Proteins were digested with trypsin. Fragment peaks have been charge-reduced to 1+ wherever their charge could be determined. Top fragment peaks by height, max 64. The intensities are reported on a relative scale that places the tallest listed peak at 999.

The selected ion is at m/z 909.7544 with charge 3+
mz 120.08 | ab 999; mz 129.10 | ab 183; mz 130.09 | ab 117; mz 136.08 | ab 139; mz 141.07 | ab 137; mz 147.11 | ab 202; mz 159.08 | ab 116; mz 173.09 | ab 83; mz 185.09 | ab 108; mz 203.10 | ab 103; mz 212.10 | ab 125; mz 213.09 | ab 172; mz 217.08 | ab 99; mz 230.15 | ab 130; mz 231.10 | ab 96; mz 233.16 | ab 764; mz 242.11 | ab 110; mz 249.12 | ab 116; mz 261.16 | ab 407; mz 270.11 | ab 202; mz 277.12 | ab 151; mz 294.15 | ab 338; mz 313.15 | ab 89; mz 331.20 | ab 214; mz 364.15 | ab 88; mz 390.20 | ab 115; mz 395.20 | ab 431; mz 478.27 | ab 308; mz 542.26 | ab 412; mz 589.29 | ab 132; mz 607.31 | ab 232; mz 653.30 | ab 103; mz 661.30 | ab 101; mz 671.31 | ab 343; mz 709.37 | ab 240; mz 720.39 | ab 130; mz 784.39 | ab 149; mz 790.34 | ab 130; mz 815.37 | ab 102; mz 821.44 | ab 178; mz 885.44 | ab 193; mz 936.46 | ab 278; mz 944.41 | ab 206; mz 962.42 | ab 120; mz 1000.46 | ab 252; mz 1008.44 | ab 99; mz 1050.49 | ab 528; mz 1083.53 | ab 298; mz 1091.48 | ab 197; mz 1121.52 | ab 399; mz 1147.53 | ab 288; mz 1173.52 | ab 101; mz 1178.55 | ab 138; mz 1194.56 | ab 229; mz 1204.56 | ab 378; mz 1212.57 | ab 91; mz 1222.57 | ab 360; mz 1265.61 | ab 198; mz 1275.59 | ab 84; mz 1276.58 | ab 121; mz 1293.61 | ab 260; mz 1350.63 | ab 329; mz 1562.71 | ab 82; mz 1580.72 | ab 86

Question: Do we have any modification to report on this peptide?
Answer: Yes, record oxidation on M22.

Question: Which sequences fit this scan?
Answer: LFEYRPEDATAGTEFDTLEFTM[Oxidation]K (secure, 99%)

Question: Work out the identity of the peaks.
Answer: 147.11 -> y1 +K, 294.15 -> y2 +M[Oxidation], 395.20 -> y3 +T, 542.26 -> y4 +F, 671.31 -> y5 +E, 784.39 -> y6 +L, 885.44 -> y7 +T, 1000.46 -> y8 +D, 1147.53 -> y9 +F, 1276.58 -> y10 +E, 261.16 -> b2 +LF, 390.20 -> b3 +E, 709.37 -> b5 +YR, 1050.49 -> b8 +PED, 1121.52 -> b9 +A, 1222.57 -> b10 +T, 1293.61 -> b11 +A, 1350.63 -> b12 +G, 1580.72 -> b14 +TE, 129.10 -> y1-H2O, 130.09 -> y1-NH3, 230.15 -> y2-CH4SO, 331.20 -> y3-CH4SO, 478.27 -> y4-CH4SO, 607.31 -> y5-CH4SO, 653.30 -> y5-H2O, 720.39 -> y6-CH4SO, 821.44 -> y7-CH4SO, 936.46 -> y8-CH4SO, 1083.53 -> y9-CH4SO, 1204.56 -> b10-H2O, 1275.59 -> b11-H2O, 1562.71 -> b14-H2O, 233.16 -> a2, 1265.61 -> a11, 141.07 -> GT-H2O internal, 159.08 -> GT internal, 173.09 -> AT internal, 203.10 -> TE-CO internal, 213.09 -> TE-H2O internal, 217.08 -> DT internal, 231.10 -> TE internal, 249.12 -> FT internal, 277.12 -> FE internal, 364.15 -> FDT internal, 120.08 -> immonium F, 136.08 -> immonium Y

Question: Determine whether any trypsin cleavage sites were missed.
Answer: No.

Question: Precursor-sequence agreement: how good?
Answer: A theoretical m/z of 909.7547 puts the error at -0.3 ppm.